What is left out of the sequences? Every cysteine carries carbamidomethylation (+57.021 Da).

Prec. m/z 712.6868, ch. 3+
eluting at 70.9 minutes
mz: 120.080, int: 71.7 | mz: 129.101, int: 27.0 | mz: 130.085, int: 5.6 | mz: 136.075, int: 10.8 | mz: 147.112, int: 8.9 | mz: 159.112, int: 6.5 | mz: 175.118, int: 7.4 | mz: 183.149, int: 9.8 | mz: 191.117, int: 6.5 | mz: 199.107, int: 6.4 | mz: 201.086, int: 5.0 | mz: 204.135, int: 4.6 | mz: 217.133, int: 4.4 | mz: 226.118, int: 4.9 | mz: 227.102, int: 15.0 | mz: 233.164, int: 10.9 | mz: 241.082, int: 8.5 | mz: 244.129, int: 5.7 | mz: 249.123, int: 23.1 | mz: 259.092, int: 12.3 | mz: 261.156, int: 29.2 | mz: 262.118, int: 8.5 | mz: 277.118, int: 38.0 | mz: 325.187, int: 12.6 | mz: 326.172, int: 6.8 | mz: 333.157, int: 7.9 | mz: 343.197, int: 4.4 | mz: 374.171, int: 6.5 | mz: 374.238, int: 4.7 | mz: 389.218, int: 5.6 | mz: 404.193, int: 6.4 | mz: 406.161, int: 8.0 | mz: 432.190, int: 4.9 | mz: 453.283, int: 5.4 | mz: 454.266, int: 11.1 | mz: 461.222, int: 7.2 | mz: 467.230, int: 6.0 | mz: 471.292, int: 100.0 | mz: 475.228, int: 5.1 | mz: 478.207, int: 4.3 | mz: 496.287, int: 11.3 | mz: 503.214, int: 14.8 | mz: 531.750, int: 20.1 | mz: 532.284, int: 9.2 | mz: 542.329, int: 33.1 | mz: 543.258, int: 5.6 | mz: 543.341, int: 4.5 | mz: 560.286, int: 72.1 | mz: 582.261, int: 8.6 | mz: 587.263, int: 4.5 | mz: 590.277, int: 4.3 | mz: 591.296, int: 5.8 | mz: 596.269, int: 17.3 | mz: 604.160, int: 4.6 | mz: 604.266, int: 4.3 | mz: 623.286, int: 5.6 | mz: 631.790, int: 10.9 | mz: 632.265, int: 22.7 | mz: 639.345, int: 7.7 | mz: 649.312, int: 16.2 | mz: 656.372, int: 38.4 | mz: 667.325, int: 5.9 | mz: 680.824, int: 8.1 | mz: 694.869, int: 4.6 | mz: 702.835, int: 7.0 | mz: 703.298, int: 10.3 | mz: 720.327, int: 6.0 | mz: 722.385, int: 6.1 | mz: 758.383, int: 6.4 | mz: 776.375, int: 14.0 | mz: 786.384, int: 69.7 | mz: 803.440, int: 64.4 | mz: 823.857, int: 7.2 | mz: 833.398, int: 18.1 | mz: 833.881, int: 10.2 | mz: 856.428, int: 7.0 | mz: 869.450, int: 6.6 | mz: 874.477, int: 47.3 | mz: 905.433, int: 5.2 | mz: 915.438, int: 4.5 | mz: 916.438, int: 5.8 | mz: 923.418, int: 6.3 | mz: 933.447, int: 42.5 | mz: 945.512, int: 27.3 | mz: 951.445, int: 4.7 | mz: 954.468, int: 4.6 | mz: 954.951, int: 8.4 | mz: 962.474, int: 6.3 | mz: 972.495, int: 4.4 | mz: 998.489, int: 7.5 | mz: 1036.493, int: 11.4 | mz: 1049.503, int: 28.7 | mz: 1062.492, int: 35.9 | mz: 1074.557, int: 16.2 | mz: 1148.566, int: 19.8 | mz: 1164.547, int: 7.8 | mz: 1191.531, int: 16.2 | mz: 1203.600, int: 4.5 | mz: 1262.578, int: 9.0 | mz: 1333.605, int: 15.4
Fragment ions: imm F = 120.080, y_1-H2O+ = 129.101, y_1-NH3+ = 130.085, y_1+ = 147.112, int. PE-CO = 199.107, int. EA = 201.086, int. PE = 227.102, int. EE-H2O = 241.082, y_2-NH3+ = 244.129, int. EF-CO = 249.123, int. EE = 259.092, y_2+ = 261.156, int. FN = 262.118, int. EF = 277.118, int. PLN = 325.187, int. VPE = 326.172, int. AFN = 333.157, int. PEF = 374.171, y_3+ = 374.238, int. AAFN = 404.193, int. EFE = 406.161, int. GQM(ox)V = 432.190, y_4-H2O+ = 453.283, y_4-NH3+ = 454.266, b_4+ = 461.222, b_8++ = 467.230, y_4+ = 471.292, b_5-CH4SO+ = 496.287, int. PEFE = 503.214, b_9++ = 531.750, y_5+ = 542.329, b_5-NH3+ = 543.258, b_5+ = 560.286, b_10-H2O++ = 587.263, b_10++ = 596.269, b_11++ = 631.790, y_6-NH3+ = 639.345, y_6+ = 656.372, y_12-NH3++ = 667.325, b_7-CH4SO+ = 722.385, a_7+ = 758.383, b_7+ = 786.384, y_7+ = 803.440, b_8-CH4SO+ = 869.450, y_8+ = 874.477, b_8-H2O+ = 915.438, b_8+ = 933.447, y_9+ = 945.512, b_9-CH4SO+ = 998.489, b_9+ = 1062.492, y_10+ = 1074.557, b_10+ = 1191.531, y_11+ = 1203.600, b_11+ = 1262.578, b_12+ = 1333.605
Call: KGQM(ox)VPEFEEAAFNAPLNK
Confidence: 0.99
PTMs: oxidation on M4
Chemical formula: C95H146N24O30S
Precursor error: +1.3 ppm
From protein: Peptidyl-prolyl cis-trans isomerase (KIW84_020582, A0A9D4Y626)
Location: 161-179
Stretches of unproven order: K1-M4, P6-E7

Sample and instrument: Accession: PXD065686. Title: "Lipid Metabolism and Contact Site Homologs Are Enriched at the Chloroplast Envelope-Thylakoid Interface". Organism: Lathyrus oleraceus. Sample conditions: material: chloroplast membrane fraction; extract: sucrose gradient membrane fraction, in-gel tryptic digest. Protease: trypsin. Instrument: Orbitrap Eclipse.